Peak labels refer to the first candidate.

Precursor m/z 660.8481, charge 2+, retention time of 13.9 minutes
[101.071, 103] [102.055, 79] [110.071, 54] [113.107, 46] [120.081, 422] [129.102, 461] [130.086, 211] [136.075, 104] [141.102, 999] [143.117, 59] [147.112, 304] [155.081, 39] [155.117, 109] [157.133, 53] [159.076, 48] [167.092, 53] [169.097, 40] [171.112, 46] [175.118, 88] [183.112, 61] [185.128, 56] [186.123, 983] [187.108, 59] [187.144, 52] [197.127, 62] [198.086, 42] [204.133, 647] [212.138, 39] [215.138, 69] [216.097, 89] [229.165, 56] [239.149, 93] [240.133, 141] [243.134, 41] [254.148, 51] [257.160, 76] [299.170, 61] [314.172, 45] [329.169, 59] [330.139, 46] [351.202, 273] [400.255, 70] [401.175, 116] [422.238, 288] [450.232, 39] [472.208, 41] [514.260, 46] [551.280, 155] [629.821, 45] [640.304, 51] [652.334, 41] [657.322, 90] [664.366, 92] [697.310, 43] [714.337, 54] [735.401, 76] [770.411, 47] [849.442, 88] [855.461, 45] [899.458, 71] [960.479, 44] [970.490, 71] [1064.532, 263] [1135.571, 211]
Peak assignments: 147.11 -> y1+, 204.13 -> y2+, 351.20 -> y3+, 422.24 -> y4+, 551.28 -> y5+, 664.37 -> y6+, 735.40 -> y7+, 849.44 -> y8+, 1064.53 -> y10+, 1135.57 -> y11+, 186.12 -> b1+, 257.16 -> b2+, 657.32 -> b6+, 329.17 -> b6++, 770.41 -> b7+, 899.46 -> b8+, 450.23 -> b8++, 970.49 -> b9+, 129.10 -> y1-H2O+, 130.09 -> y1-NH3+, 187.11 -> y2-NH3+, 960.48 -> y9-NH3+, 239.15 -> b2-H2O+, 240.13 -> b2-NH3+, 640.30 -> b6-NH3+, 229.17 -> a2+, 652.33 -> precursor-NH3++, 157.13 -> int(AL-CO), 159.08 -> int(AS), 185.13 -> int(AL), 198.09 -> int(SQ-H2O), 215.14 -> int(LE-CO), 216.10 -> int(SQ), 243.13 -> int(LE), 299.17 -> int(NAL), 314.17 -> int(ALE), 330.14 -> int(SQN), 401.18 -> int(ASQN), 101.07 -> immonium Q, 102.06 -> immonium E, 120.08 -> immonium F
Shortlist:
1. [Carbamidomethyl]-KASQNALEAFGK, 0.85
2. K[Carbamidomethyl]ASQNALEAFGK, 0.05
These differ only in where the modification sits.
Elemental formula: C57H93N17O19
Monoisotopic mass: 1319.6834 Da
Explained intensity: 74%
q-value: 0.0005
Observed mass: 1319.682 Da
Residues the ladder does not order: S3-Q4

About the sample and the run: Protease: trypsin. Mass spectrometer: Q Exactive HF. Fragmentation method: HCD.